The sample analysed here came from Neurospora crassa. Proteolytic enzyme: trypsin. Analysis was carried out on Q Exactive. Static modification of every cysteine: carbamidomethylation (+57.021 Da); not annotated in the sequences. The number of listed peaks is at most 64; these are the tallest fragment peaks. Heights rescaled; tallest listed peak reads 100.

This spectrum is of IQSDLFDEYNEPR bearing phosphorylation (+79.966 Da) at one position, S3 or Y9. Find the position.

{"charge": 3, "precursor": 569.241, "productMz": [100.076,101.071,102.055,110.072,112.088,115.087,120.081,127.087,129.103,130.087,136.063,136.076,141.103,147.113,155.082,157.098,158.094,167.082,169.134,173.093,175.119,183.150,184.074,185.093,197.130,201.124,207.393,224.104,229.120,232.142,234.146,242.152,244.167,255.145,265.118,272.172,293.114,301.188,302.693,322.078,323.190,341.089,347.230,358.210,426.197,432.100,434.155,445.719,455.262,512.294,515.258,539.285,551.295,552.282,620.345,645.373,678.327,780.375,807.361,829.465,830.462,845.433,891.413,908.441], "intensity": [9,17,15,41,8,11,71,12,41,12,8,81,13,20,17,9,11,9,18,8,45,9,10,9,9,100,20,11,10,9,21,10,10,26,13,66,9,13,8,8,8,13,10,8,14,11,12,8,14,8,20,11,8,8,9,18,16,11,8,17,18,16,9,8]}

The site turns out to be S3: IQS(+79.97)DLFDEYNEPR. ion(s): y5 at 678.327 and y6 at 807.361 | fits: S3 | does not fit: Y9.

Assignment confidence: 0.99
Matched peaks: 101.07 [Imm-Q]; 102.06 [Imm-E]; 112.09 [Imm-R-NH3]; 120.08 [Imm-F]; 136.08 [Imm-Y]; 158.09 [y1-NH3]; 175.12 [y1]; 242.15 [b2]; 255.15 [y2-NH3]; 272.17 [y2]; 426.20 [b4-H3PO4]; 515.26 [y4]; 539.29 [b5-H3PO4]; 678.33 [y5]; 807.36 [y6]